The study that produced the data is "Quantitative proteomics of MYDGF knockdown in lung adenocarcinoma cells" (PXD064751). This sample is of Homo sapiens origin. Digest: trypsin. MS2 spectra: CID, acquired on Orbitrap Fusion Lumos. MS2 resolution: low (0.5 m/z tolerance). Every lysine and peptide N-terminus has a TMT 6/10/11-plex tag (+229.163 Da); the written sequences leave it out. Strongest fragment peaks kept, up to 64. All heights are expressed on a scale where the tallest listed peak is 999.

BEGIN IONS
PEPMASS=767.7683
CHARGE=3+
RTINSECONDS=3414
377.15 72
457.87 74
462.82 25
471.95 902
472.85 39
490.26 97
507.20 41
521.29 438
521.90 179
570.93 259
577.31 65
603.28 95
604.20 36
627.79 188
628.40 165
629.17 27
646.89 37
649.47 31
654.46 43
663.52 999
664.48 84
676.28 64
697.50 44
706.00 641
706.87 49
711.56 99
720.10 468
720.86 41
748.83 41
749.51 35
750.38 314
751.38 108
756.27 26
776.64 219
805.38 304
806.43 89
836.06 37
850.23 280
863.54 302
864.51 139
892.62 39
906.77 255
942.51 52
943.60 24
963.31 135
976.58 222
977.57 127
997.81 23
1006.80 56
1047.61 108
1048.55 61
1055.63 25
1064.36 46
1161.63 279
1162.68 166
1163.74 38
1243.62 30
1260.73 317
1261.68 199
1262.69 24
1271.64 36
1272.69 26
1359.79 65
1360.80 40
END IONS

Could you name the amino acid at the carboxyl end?
Arginine, i.e. R.

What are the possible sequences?
FAEVEHVVNAILFLLSDR (confident)

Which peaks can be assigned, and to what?
b10^2+ (663.52); b6^2+ (471.95); b11^2+ (720.10); b7^2+ (521.29); y11 (1260.73); y6 (750.38); b5 (805.38); y7 (863.54); b13^2+ (850.23); y10 (1161.63); b8^2+ (570.93); b14^2+ (906.77); y8 (976.58); b12^2+ (776.64); y11 isotope (1261.68); b9^2+ (627.79); y10 isotope (1162.68); y7 isotope (864.51); y17^2+ or b15^2+ (963.31); y8 isotope (977.57); y9 (1047.61); y6 isotope (751.38); y4 (490.26); y5 (603.28); b5 isotope (806.43); y12 (1359.79); b3 (577.31); b4 (676.28); y9 isotope (1048.55); b16^2+ (1006.80); b6 (942.51); b10-18^2+ (654.46); y12 isotope (1360.80); y5 isotope (604.20); b6 isotope (943.60)

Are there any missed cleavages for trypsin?
No missed sites.

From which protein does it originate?
L-xylulose reductase (DCXR, Q7Z4W1), residues 209 to 226.

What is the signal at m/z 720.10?
Ion b11^2+ is the peak at m/z 720.10: the first 11 residues (FAEVEHVVNAI), charge 2+.